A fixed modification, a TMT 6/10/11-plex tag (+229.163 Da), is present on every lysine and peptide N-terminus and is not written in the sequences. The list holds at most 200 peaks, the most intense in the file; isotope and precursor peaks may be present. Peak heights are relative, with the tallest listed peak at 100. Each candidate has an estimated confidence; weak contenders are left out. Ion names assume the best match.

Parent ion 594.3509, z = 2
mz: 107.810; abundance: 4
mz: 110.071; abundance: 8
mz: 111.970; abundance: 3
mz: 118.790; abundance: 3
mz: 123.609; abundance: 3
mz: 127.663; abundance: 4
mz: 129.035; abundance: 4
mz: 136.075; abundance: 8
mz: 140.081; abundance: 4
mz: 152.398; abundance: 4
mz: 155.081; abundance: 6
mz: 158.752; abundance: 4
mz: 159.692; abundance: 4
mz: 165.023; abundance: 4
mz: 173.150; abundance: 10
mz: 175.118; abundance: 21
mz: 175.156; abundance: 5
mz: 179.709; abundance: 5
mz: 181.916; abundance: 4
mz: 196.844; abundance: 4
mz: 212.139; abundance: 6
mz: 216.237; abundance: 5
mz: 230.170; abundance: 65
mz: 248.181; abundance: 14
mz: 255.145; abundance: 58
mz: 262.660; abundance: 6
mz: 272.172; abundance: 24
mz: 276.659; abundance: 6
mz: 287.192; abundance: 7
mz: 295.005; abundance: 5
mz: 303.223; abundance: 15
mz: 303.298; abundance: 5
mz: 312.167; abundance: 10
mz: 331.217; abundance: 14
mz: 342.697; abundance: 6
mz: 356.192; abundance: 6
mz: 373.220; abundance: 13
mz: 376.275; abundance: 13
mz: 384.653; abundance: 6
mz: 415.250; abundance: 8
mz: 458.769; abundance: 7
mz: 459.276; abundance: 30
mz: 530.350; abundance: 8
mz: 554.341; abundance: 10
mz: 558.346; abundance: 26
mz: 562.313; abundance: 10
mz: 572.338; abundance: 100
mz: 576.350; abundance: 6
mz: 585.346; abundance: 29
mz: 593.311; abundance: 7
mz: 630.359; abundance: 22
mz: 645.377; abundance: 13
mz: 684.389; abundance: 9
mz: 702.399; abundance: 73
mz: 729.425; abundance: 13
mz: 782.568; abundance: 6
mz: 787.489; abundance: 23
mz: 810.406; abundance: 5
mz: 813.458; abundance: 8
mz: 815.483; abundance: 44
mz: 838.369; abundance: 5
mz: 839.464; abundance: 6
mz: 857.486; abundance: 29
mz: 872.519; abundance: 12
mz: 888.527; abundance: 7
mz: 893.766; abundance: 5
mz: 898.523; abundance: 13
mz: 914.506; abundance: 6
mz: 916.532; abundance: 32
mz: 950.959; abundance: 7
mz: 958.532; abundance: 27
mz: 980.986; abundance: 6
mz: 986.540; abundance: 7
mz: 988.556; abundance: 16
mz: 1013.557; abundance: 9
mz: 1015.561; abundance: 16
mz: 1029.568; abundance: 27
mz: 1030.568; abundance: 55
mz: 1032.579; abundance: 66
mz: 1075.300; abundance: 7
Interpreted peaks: y1 (175.12), intact tag (230.17), y2-NH3 (255.15), y2 (272.17), a1 (303.22), b1 (331.22), y3-NH3 (356.19), y3 (373.22), b2 (459.28), a3 (530.35), b3 (558.35), p-H2O(2+) (585.35), y6 (630.36), b4 (645.38), b5-H2O (684.39), b5 (702.40), y7 (729.43), a6 (787.49), b6 (815.48), y8 (857.49), b7-H2O (898.52), b7 (916.53)
Best candidate: TQVSGITPR, firm
PTMs: only the fixed ones; Theoretical neutral mass: 1186.6873 Da; Mass error: -0.0 ppm; Precursor neutral mass: 1186.687 Da

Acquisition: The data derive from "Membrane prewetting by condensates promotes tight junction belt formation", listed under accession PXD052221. Species sampled: Canis lupus familiaris. Sample conditions: strain: MDCK-II. Enzymatic digestion was performed using trypsin. Instrument used: Orbitrap Fusion Lumos.